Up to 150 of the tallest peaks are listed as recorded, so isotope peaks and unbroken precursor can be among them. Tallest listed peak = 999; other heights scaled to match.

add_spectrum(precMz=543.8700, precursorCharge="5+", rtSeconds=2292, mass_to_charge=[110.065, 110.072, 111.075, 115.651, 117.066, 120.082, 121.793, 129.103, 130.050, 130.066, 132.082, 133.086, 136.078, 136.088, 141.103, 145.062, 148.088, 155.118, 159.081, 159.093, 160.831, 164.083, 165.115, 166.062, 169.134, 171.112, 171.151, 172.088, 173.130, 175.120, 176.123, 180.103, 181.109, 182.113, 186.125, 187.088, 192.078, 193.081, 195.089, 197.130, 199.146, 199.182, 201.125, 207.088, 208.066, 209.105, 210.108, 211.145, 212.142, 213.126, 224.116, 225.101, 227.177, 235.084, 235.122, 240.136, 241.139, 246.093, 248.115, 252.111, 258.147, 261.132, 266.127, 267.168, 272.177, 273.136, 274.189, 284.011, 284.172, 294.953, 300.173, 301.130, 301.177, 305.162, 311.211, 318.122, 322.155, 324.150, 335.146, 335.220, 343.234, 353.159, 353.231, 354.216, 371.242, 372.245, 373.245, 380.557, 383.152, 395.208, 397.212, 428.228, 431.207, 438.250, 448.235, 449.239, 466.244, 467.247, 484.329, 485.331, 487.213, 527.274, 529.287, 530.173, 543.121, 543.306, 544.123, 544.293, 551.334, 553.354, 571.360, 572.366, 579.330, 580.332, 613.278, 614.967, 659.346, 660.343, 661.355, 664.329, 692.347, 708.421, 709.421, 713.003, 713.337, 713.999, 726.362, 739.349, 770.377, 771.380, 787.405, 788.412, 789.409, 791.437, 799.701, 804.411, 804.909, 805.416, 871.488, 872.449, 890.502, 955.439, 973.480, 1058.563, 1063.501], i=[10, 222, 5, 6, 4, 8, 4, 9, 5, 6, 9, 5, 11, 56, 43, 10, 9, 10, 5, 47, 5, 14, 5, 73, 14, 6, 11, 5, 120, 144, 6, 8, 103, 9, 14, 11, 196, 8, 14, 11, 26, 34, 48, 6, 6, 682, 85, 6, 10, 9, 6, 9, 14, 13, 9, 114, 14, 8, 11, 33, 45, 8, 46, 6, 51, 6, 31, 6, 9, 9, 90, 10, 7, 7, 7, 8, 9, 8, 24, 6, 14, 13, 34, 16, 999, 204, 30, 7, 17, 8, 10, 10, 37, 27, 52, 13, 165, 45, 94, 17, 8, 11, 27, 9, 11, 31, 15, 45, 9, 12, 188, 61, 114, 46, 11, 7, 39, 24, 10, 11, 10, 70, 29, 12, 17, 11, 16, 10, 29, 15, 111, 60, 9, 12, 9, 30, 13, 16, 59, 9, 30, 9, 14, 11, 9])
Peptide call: AHGSLLM[+15.9949]MNHPTNTHWYHSLPVR
ID confidence: likely
Also possible: AHGSLLMM[+15.9949]NHPTNTHWYHSLPVR [long shot]
Localization is not certain.
Protein: DNA oxidative demethylase ALKBH2 (ALKBH2, Q6NS38)
Location: 219-241
Species: Homo sapiens
Fragment assignments for the first candidate:
371.242 y(3)
209.105 b(2)
110.072 imm(H)
372.245 y(3) isotope
571.360 y(5)
466.244 b(5)
175.120 y(1)
173.130 internal SL-CO
240.136 internal GSL-H2O
579.330 b(6)
181.109 a(2)
484.329 y(4)
210.108 b(2) isotope
708.421 y(6)
572.366 y(5) isotope
871.488 y(7)
448.235 b(5)-H2O
201.125 internal SL
159.093 imm(W)
580.332 b(6) isotope
266.127 b(3)
467.247 b(5) isotope
258.147 internal GSL
199.182 internal LL-CO
353.231 y(3)-H2O
252.111 internal NH
274.189 y(2)
804.411 y(13) 2+
373.245 y(3) 2nd isotope
709.421 y(6) isotope
438.250 a(5)
529.287 y(8) 2+
335.146 b(4)-H2O
485.331 y(4) isotope
383.152 internal MNH
713.337 y(17) 3+ isotope
726.362 b(7)
354.216 y(3)-NH3
805.416 y(13) 2+ 2nd isotope
186.125 y(3) 2+
241.139 internal GSL-H2O isotope
169.134 internal PV-CO
227.177 internal LL
195.089 internal HG
804.909 y(13) 2+ isotope
449.239 b(5)-H2O isotope
353.159 b(4)
553.354 y(5)-H2O
713.003 y(17) 3+
136.078 imm(Y)
248.115 b(3)-H2O
197.130 internal PV
301.130 internal YH
145.062 internal GS
182.113 a(2) isotope
235.122 internal HP
225.101 internal HS
551.334 a(6)
246.093 internal MN
324.150 internal HW
395.208 internal HGSL
487.213 internal HWY
176.123 y(1) isotope
207.088 internal HS-H2O
273.136 internal YH-CO
224.116 internal NH-CO
211.145 internal LP
111.075 imm(H) isotope
117.066 internal GS-CO

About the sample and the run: The origin of the sample is Homo sapiens. Fragmentation type: HCD.